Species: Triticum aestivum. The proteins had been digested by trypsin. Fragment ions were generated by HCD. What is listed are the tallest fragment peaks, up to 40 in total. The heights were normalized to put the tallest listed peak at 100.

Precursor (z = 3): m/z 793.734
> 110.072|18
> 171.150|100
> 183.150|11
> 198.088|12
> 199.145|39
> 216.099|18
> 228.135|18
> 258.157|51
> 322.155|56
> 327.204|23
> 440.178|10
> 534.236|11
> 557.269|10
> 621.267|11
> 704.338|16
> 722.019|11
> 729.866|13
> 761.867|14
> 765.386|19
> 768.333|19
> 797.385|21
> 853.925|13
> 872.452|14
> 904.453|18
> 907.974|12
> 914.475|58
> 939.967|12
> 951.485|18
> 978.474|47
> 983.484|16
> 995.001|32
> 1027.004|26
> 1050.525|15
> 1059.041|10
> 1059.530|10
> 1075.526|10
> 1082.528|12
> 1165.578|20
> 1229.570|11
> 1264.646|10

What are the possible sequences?
VVQSSATLAGHVNHPIFSPDM[Oxidation]R
Confidence: firm

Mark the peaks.
322.155: y2+
534.236: y4+
621.267: y5+
768.333: y6+
978.474: y8+
1229.570: y10+
761.867: y13++
797.385: y14++
853.925: y15++
904.453: y16++
939.967: y17++
983.484: y18++
1027.004: y19++
199.145: b2+
327.204: b3+
258.157: y2-CH4SO+
557.269: y5-CH4SO+
704.338: y6-CH4SO+
1165.578: y10-CH4SO+
1264.646: y11-CH4SO+
729.866: y13-CH4SO++
765.386: y14-CH4SO++
872.452: y16-CH4SO++
907.974: y17-CH4SO++
951.485: y18-CH4SO++
995.001: y19-CH4SO++
1082.528: y20-NH3++
914.475: b18-H2O++
171.150: a2+
198.088: int(QS-H2O)
216.099: int(QS)
228.135: int(VQ)
110.072: Imm-H

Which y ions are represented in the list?
y2, y4, y5, y6, y8, y10, y13, y14, y15, y16, y17, y18 and y19.

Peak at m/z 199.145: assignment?
The ion b2+ gives the peak at m/z 199.145; it corresponds to the first 2 residues (VV), charge 1+.

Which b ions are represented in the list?
b2 and b3.